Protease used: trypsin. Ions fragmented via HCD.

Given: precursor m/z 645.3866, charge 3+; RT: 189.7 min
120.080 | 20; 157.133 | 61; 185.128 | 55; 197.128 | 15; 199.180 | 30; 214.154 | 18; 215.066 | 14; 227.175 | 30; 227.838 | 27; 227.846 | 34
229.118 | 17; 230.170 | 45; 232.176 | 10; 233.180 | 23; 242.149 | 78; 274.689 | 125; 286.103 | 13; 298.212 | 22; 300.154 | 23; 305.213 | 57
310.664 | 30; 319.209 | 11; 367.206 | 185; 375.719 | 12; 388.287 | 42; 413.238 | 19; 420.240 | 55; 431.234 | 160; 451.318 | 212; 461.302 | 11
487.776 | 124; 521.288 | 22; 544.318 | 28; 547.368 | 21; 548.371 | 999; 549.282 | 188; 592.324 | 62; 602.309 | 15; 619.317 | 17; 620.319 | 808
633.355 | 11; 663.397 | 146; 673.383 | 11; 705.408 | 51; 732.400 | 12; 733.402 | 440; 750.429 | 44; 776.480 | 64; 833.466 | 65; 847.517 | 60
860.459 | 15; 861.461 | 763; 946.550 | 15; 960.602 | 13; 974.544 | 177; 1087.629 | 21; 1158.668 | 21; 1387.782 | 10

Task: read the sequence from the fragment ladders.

Precursor m/z = 645.3866, charge = 3+, neutral mass = 1933.138 Da.

From a start of water plus a proton (19.018), the y ions read from the C-terminal end:
y1 451.318: +432.300 = K(+304.21)
y2 548.371: +97.053 = P
y3 663.397: +115.026 = D
y4 776.480: +113.083 = L/I
y5 847.517: +71.037 = A
y6 960.602: +113.085 = L/I
From the final y ion to the full peptide (MH+): 973.54 = an open gap

From the N-terminus, the b series, with one proton (1.007) as its origin:
b1 420.240: +419.233 = D with the terminal +304.21
b2 549.282: +129.042 = E
b3 620.319: +71.037 = A
b4 733.402: +113.083 = L/I
b5 861.461: +128.059 = Q
b6 974.544: +113.083 = L/I
b7 1087.629: +113.085 = L/I
b8 1158.668: +71.039 = A

So the match is [+304.2071]-DEALQILALDPK[+304.2071], and its mass works out to 1933.138 Da. The masses do not tell L from I, so that choice is not read from the ladders.

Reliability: 0.99
Peak assignments: 548.371 y(2)+ | 620.319 b(3)+ | 861.461 b(5)+ | 733.402 b(4)+ | 451.318 y(1)+ | 549.282 b(2)+ | 974.544 b(6)+ | 663.397 y(3)+ | 274.689 y(2)++ | 242.149 int LQ | 833.466 a(5)+ | 776.480 y(4)+ | 592.324 a(3)+ | 157.133 int AL-CO | 847.517 y(5)+ | 305.213 cleaved tag | 420.240 b(1)+ | 185.128 int AL | 705.408 a(4)+ | 227.175 int IL | 199.180 int IL-CO | 300.154 int ALD | 298.212 int ILA | 521.288 a(2)+ | 1087.629 b(7)+ | 1158.668 b(8)+ | 413.238 int LALD | 214.154 int LQ-CO | 229.118 int LD | 946.550 a(6)+ | 602.309 b(3)-H2O+ | 960.602 y(6)+